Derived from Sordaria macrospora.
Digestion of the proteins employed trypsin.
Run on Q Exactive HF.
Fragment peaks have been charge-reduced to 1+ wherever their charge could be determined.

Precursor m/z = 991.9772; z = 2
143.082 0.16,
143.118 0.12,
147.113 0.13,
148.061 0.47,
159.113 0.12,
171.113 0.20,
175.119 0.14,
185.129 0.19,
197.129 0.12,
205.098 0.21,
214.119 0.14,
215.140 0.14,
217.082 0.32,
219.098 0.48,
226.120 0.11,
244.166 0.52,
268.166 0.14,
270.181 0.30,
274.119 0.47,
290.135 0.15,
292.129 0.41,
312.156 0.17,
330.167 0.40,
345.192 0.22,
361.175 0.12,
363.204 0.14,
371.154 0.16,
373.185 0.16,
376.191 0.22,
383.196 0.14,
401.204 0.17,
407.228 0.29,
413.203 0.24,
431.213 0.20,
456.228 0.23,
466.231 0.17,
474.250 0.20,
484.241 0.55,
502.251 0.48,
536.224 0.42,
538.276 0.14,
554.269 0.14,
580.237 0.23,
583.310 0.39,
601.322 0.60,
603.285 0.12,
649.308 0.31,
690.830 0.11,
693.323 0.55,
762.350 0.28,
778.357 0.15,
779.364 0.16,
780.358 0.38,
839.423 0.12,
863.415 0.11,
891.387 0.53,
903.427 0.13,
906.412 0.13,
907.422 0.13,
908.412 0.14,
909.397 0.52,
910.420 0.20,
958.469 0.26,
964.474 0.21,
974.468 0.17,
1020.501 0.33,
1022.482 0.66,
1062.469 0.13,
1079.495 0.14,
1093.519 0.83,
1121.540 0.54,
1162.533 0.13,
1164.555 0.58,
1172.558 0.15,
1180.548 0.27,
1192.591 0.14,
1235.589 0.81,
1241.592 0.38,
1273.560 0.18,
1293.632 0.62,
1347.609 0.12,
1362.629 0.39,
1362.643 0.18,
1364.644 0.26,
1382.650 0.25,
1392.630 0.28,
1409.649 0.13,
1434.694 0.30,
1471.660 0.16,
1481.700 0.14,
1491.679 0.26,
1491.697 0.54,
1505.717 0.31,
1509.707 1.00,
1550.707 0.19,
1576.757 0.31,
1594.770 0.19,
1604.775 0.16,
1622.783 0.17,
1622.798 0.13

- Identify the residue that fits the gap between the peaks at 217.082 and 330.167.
  Difference 113.085, in line with leucine or isoleucine (L/I) (residue mass 113.084).

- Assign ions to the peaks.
  y1 at 148.061, y2 at 219.098, y3 at 290.135, y4 at 361.175, y13 at 1382.650, y14 at 1481.700, b2 at 217.082, b3 at 330.167, b4 at 431.213, b5 at 502.251, b6 at 601.322, b9 at 964.474, b11 at 1180.548, b12 at 1293.632, b13^2+ at 690.830, b14 at 1509.707, b15 at 1622.798, y13-H2O at 1364.644, b3-H2O at 312.156, b4-H2O at 413.203, b5-H2O at 484.241, b6-H2O at 583.310, b11-H2O at 1162.533, b13-H2O at 1362.643, b14-H2O at 1491.697, b15-H2O at 1604.775, internal AAA at 214.119, internal AVP at 268.166, internal DLTA at 401.204, internal PEHSE at 580.237, internal PEHSEL at 693.323

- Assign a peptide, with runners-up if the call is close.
  TDLTAVPEHSELSELAAAE, probability 0.99

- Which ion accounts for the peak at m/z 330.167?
  m/z 330.167 is labelled b3, which refers to the first 3 residues (TDL), charge 1+.